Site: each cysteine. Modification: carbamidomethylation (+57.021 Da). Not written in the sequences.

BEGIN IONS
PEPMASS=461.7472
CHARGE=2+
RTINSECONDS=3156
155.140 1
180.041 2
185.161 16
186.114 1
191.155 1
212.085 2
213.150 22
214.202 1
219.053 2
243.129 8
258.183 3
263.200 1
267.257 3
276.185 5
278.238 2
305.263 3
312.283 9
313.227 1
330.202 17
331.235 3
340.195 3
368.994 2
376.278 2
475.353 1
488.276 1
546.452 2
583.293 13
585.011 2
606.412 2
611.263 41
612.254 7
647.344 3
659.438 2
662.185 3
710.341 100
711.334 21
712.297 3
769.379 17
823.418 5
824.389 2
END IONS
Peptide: VLVYGDEK (0.99)
Elemental formula: C42H67N9O14; Monoisotopic mass: 921.4807 Da; Error: -1.0 ppm; Intensity explained: 56%; Bond coverage: 4 of 7; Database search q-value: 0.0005; Neutral mass: 921.480 Da
Labelled peaks:
mz,ion
185.161,a2
611.263,y5
647.344,b6
710.341,y6
711.334,y6+i
823.418,y7

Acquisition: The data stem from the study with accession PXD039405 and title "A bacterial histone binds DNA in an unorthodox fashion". Experimental condition: organism: Bdellovibrio bacteriovorus; material: cells; extract: sucrose gradient top fraction (soluble cytosolic proteins); method: LTQ Orbitrap Velos, CID, 120 min stepped gradient. The peptides result from digestion with trypsin. The method of fragmentation was CID.